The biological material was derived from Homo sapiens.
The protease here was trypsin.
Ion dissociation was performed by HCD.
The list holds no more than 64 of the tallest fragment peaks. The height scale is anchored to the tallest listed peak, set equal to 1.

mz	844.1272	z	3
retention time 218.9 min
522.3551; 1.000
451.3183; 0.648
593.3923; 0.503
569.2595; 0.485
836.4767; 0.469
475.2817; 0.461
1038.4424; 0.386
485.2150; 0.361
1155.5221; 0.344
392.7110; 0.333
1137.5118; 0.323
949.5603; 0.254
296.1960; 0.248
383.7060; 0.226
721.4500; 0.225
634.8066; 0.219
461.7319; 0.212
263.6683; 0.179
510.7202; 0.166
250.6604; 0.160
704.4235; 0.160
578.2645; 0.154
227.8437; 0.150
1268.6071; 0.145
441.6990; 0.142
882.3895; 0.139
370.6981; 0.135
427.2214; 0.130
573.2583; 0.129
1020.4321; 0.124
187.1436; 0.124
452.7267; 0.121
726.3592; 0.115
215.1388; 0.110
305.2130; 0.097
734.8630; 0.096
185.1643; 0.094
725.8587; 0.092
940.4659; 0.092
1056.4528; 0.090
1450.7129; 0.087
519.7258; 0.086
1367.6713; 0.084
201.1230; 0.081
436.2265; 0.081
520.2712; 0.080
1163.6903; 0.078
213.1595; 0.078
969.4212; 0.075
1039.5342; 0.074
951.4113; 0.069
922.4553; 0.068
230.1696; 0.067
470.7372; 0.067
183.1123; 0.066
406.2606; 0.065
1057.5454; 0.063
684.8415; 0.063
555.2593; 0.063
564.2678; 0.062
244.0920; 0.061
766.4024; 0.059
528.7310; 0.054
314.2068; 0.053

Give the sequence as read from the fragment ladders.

The 3+ precursor at m/z 844.1272 corresponds to a neutral mass of 2529.360 Da.

From a start of water plus a proton (19.018), the y ions read from the C-terminal end:
y1 451.3183: +432.3005 = K(+304.21)
y2 522.3551: +71.0368 = A
y3 593.3923: +71.0372 = A
y4 721.4500: +128.0577 = Q
y5 836.4767: +115.0267 = D
y6 949.5603: +113.0836 = L/I
y8 1163.6903: +214.1300 = a gap that may be L/I + T (this step gives no order)
Beyond the last y ion, up to the whole peptide (MH+): 1366.68 = a gap (residues unknown)

The b-ion series, read from the N-terminus, with a start of 1.007 (one proton):
b1 406.2606: +405.2533 = T with the terminal +304.21
b2 573.2583: +166.9977 = S(+79.97)
b? 882.3895: +309.1312 = a gap (residues unknown)
b? 969.4212: +87.0317 = S
b? 1056.4528: +87.0316 = S
b? 1155.5221: +99.0693 = V
b? 1268.6071: +113.0850 = L/I
b? 1367.6713: +99.0642 = V

Putting the steps together: (+304.21)-TS(+79.97)[309.1312 Da]SSVLV[214.1300 Da]LDQAAK(+304.21). This is not a full sequence. Read L as L or I.

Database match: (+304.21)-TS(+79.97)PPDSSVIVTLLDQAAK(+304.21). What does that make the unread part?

PPD accounts for the 309.1312 gap (calc. 309.132).
TL accounts for the 214.1300 gap (calc. 214.132).
The whole peptide comes to 2529.359 Da, against 2529.360 measured.

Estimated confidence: near certain
Marked peaks:
y2	522.3551
y1	451.3183
y3	593.3923
y5	836.4767
y6 2+	475.2817
b7-H2O	1038.4424
b8	1155.5221
b8-H2O	1137.5118
y6	949.5603
int. IVT-H2O	296.1960
y4	721.4500
y4-NH3	704.4235
b9	1268.6071
b5	882.3895
b2	573.2583
int. TL-CO	187.1436
int. TL	215.1388
tag ion	305.2130
int. VI-CO	185.1643
b7	1056.4528
b11-H2O	1450.7129
b10	1367.6713
int. VT	201.1230
y8	1163.6903
int. VI	213.1595
b6	969.4212
b6-H2O	951.4113
int. VT-H2O	183.1123
b1	406.2606
b8-H3PO4	1057.5454
int. DQ	244.0920
int. IVT	314.2068